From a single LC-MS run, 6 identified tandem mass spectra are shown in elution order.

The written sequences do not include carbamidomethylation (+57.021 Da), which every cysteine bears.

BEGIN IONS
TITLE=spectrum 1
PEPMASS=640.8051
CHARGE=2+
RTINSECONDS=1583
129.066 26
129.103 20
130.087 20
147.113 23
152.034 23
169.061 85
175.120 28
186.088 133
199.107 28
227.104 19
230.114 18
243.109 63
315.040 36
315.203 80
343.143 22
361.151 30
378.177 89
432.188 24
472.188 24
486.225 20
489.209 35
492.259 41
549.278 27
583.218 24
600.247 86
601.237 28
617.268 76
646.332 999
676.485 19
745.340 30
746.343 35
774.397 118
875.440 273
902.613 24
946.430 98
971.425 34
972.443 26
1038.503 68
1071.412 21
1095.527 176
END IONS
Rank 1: GQGYTQPGPGYR
ID confidence: 0.99
Cleavages seen: 8 of 11; Source protein: Protein TFG (TFG, Q92734)
Ion assignments: 175.120 [y1], 492.259 [y4], 549.278 [y5], 646.332 [y6], 774.397 [y7], 875.440 [y8], 1038.503 [y9], 1095.527 [y10], 186.088 [b2], 243.109 [b3], 378.177 [y3-NH3], 169.061 [b2-NH3], 489.209 [b5-H2O], 617.268 [b6-H2O], 230.114 [int TQ]

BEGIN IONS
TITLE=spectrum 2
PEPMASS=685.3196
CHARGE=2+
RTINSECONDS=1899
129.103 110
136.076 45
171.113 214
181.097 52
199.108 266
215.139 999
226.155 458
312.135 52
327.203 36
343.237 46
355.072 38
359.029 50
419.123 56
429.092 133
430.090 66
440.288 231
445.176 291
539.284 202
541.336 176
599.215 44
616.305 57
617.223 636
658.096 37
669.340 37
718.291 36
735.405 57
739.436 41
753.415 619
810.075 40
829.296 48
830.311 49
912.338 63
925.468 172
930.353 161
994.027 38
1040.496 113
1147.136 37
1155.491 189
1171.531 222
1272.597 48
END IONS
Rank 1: PTMDGDPDTPKPV
ID confidence: 0.99
Cleavages seen: 8 of 12; Source protein: Cathelicidin antimicrobial peptide (CAMP, P49913)
Ion assignments: 215.139 [y2], 343.237 [y3], 440.288 [y4], 541.336 [y5], 753.415 [y7], 925.468 [y9], 1040.496 [y10], 1171.531 [y11], 199.108 [b2], 445.176 [b4], 617.223 [b6], 829.296 [b8], 930.353 [b9], 1155.491 [b11], 735.405 [y7-H2O], 181.097 [b2-H2O], 312.135 [b3-H2O], 599.215 [b6-H2O], 912.338 [b9-H2O], 171.113 [a2], 226.155 [int PK], 327.203 [int TPK], 419.123 [int MDGD], 539.284 [int PDTPK]

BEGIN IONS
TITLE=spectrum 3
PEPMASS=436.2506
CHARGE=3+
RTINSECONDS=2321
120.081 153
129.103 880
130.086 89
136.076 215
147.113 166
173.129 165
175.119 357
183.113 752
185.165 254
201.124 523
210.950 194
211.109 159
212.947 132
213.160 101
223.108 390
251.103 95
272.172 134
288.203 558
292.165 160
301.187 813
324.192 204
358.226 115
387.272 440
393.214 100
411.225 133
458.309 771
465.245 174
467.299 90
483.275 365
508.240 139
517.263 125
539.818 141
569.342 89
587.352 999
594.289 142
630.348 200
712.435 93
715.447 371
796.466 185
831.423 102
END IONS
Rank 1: Q(+0.98)VLSYKEAVLR
ID confidence: 0.99
Cleavages seen: 8 of 10; Source protein: Cathelicidin antimicrobial peptide (CAMP, P49913)
Ion assignments: 175.119 [y1], 288.203 [y2], 387.272 [y3], 458.309 [y4], 587.352 [y5], 715.447 [y6], 358.226 [y6^2+], 483.275 [y8^2+], 539.818 [y9^2+], 569.342 [y5-H2O], 211.109 [b2-H2O], 324.192 [b3-H2O], 411.225 [b4-H2O], 831.423 [b7-H2O], 201.124 [a2], 185.165 [int VL-CO], 213.160 [int VL], 223.108 [int SY-CO], 251.103 [int SY], 292.165 [int YK], 508.240 [int SYKE], 136.076 [immonium Y]

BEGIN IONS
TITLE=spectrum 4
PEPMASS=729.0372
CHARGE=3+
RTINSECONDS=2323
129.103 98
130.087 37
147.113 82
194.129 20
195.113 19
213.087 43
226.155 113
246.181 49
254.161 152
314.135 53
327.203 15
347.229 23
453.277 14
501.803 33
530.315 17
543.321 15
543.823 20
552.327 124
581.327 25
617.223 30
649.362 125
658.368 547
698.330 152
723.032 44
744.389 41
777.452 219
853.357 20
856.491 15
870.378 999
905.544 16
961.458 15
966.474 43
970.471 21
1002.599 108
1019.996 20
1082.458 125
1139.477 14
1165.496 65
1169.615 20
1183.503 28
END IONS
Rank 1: PRPTMDGDPDTPKPVSFTVK
ID confidence: 0.99
Cleavages seen: 11 of 19; Source protein: Cathelicidin antimicrobial peptide (CAMP, P49913)
Ion assignments: 147.113 [y1], 246.181 [y2], 347.229 [y3], 581.327 [y5], 777.452 [y7], 905.544 [y8], 453.277 [y8^2+], 1002.599 [y9], 501.803 [y9^2+], 552.327 [y10^2+], 658.368 [y12^2+], 744.389 [y14^2+], 966.474 [y18^2+], 254.161 [b2], 698.330 [b6], 870.378 [b8], 1082.458 [b10], 1183.503 [b11], 970.471 [b18^2+], 1019.996 [b19^2+], 129.103 [y1-H2O], 130.087 [y1-NH3], 543.321 [y10-H2O^2+], 649.362 [y12-H2O^2+], 853.357 [b8-NH3], 1165.496 [b11-H2O], 961.458 [b18-H2O^2+], 723.032 [prec-H2O^3+], 213.087 [int DP], 226.155 [int PK], 314.135 [int PDT], 327.203 [int TPK], 617.223 [int PTMDGD], 543.823 [y10-H2O^2+ isotope]

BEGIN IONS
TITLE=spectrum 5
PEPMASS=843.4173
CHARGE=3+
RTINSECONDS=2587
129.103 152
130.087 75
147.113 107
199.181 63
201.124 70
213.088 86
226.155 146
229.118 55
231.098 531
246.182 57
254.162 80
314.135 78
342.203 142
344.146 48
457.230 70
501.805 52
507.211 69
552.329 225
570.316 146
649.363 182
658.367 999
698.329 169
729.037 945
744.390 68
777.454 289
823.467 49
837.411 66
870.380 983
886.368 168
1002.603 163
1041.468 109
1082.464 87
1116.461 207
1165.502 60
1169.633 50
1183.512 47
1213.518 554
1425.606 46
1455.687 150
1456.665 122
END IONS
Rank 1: DLDPRPTMDGDPDTPKPVSFTVK
ID confidence: 0.90
Cleavages seen: 9 of 22; Source protein: Cathelicidin antimicrobial peptide (CAMP, P49913)
Ion assignments: 147.113 [y1], 246.182 [y2], 777.454 [y7], 1002.603 [y9], 501.805 [y9^2+], 552.329 [y10^2+], 658.367 [y12^2+], 744.390 [y14^2+], 729.037 [y20^3+], 229.118 [b2], 344.146 [b3], 1041.468 [b9], 1213.518 [b11], 1425.606 [b13], 129.103 [y1-H2O], 130.087 [y1-NH3], 649.363 [y12-H2O^2+], 201.124 [a2], 837.411 [prec-H2O^3+], 213.088 [int DP], 226.155 [int PK], 254.162 [int PR], 314.135 [int PDT], 698.329 [int PRPTMD]

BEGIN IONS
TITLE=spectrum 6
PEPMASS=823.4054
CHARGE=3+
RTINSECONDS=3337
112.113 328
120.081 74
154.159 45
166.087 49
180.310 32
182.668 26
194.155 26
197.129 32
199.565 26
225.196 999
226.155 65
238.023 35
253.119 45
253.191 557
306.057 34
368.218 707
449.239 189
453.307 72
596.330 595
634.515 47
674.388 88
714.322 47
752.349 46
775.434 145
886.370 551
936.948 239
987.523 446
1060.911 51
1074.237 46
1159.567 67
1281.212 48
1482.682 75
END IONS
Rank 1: (+42.01)-LLDLDPRPTMDGDPDTPKPVSF
ID confidence: 0.90
Cleavages seen: 7 of 21; Source protein: Cathelicidin antimicrobial peptide (CAMP, P49913)
Ion assignments: 166.087 [y1], 253.119 [y2], 449.239 [y4], 674.388 [y6], 775.434 [y7], 987.523 [y9], 1159.567 [y11], 120.081 [immonium F]

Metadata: Derived from Homo sapiens. Fragmentation technique: HCD.